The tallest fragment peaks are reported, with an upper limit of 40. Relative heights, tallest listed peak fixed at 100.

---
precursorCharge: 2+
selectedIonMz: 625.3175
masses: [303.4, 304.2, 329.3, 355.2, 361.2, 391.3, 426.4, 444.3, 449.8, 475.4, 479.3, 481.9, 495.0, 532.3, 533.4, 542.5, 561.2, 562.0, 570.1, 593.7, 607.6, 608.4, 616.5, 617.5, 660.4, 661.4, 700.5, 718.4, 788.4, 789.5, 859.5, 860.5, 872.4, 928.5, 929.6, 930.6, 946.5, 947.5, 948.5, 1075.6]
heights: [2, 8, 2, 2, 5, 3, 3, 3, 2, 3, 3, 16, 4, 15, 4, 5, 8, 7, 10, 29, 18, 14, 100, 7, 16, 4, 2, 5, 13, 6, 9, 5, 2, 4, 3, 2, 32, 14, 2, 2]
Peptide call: LW[Trp->Kynurenin]SAQQGNSVR (90%)
Modified residues: oxidation to kynurenine on W2
Monoisotopic mass: 1248.6211 Da
Explained intensity: 65%
Cleavages seen: 8 of 10
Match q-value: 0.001
Protein: TAF5-like RNA polymerase II p300/CBP-associated factor-associated factor 65 kDa subunit 5L (TAF5L, O75529)
Residues: 452-462
Explained peaks: 616.5 p-H2O++, 946.5 y(9), 660.4 y(6), 532.3 y(5), 947.5 y(9) M+1, 788.4 y(7), 859.5 y(8), 304.2 b(2), 789.5 y(7) M+1, 718.4 b(6), 361.2 y(3), 860.5 y(8) M+1, 661.4 y(6) M+1, 533.4 y(5) M+1, 928.5 y(9)-H2O, 475.4 y(4), 391.3 b(3), 444.3 b(4)-H2O, 872.4 b(8)-NH3, 1075.6 b(10), 700.5 b(6)-H2O

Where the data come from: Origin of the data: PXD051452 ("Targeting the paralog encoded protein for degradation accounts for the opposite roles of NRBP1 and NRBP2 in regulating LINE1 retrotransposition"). Organism: Homo sapiens. Recorded for this sample: strain: MCF-7; material: cells; extract: immunoprecipitate, in-gel trypsin digest. Protein cleavage by trypsin. Fragment tolerance: 0.5 m/z.